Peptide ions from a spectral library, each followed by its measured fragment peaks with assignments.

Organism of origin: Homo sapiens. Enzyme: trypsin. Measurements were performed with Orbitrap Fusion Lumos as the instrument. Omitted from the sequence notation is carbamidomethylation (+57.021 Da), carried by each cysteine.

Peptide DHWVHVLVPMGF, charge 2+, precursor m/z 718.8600
[
  129.102 <37>
  136.076 <34>
  141.332 <20>
  153.102 <28>
  159.092 <39> = imm(W)
  178.221 <30>
  183.100 <25>
  183.536 <23>
  185.164 <26>
  201.105 <66> = internal PM-CO
  212.002 <25>
  220.513 <23>
  227.919 <30>
  229.101 <57> = internal PM
  232.875 <32>
  253.093 <41> = b2
  387.686 <36> = b6 2+
  451.201 <100> = y4
  454.915 <32>
  538.238 <42> = b4
  659.327 <33>
  675.299 <42> = b5
  709.502 <31>
  774.362 <43> = b6
  807.405 <27>
  839.430 <28>
  887.451 <47> = b7
  986.518 <41> = b8
]
Reliability: 99%